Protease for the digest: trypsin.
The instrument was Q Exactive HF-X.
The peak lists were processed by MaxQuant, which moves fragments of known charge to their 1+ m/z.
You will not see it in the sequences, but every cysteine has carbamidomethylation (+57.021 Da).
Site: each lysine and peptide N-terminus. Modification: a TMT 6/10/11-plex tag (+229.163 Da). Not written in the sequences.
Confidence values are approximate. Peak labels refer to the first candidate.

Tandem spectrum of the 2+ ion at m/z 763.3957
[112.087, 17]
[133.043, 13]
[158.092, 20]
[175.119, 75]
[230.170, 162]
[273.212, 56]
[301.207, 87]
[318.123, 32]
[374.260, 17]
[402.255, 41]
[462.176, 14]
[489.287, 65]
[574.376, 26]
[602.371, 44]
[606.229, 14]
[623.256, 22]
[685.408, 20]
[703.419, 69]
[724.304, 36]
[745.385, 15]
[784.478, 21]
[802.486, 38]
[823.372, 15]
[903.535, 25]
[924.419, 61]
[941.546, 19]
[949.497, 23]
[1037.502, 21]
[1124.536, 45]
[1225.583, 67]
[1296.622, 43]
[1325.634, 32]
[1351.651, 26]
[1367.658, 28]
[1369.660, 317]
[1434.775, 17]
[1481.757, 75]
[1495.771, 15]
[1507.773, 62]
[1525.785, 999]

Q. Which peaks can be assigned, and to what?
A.
| m/z | ion |
|---|---|
| 112.087 | imm(R-NH3) |
| 133.043 | imm(C(cam)) |
| 158.092 | y1-NH3 |
| 175.119 | y1 |
| 230.170 | whole tag |
| 273.212 | a1 |
| 301.207 | b1 |
| 318.123 | y2-NH3 |
| 374.260 | a2 |
| 402.255 | b2 |
| 462.176 | y4-NH3 |
| 489.287 | b3 |
| 574.376 | a4 |
| 602.371 | b4 |
| 606.229 | y6-NH3 |
| 623.256 | y6 |
| 685.408 | b5-H2O |
| 703.419 | b5 |
| 724.304 | y7 |
| 784.478 | b6-H2O |
| 802.486 | b6 |
| 823.372 | y8 |
| 903.535 | b7 |
| 924.419 | y9 |
| 1037.502 | y10 |
| 1124.536 | y11 |
| 1225.583 | y12 |
| 1525.785 | precursor |

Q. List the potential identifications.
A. ATSITVTGSGSCR, probability 99%